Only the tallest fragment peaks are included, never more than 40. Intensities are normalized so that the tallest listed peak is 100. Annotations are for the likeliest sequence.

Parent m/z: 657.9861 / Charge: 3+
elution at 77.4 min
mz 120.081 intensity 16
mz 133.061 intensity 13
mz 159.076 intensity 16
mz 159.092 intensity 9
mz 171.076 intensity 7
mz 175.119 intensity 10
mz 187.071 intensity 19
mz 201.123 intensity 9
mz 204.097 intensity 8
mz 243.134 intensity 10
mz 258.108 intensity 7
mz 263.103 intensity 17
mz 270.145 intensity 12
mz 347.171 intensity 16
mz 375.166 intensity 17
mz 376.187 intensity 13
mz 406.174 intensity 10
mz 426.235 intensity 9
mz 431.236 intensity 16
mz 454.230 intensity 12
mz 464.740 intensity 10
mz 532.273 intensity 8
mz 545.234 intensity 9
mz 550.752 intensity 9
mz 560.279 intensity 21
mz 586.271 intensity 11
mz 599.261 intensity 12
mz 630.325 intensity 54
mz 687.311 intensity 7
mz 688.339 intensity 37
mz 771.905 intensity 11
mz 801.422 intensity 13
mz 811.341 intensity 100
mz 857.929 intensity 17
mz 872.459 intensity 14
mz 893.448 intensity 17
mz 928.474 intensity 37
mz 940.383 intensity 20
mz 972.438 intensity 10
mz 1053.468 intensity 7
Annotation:
175.12 → y1
431.24 → y4
560.28 → y5
688.34 → y6
801.42 → y7
872.46 → y8
771.91 → y14^2
857.93 → y16^2
893.45 → y17^2
187.07 → b2
258.11 → b3
687.31 → b7
972.44 → b10
550.75 → b11^2
586.27 → b12^2
159.08 → a2
Hits:
  N(+0.98)AAGDTRDAVQALQEAQGR [98%]
Formula: C78H130N28O32; Calculated mass: 1970.9406 Da; Precursor error: -2.1 ppm; Intensity explained: 35%; Bonds covered: 11 of 18; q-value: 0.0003; Taxon: Homo sapiens; Order not fixed by the main ion series: N1-A2, G4-D5, T6-R7, D8-V10, A16-G18

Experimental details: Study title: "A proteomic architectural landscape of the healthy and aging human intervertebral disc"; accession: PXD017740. The sample comes from Homo sapiens. Enzyme used for proteolysis: trypsin. Tandem mass spectra were obtained on Orbitrap Fusion Lumos by means of HCD fragmentation.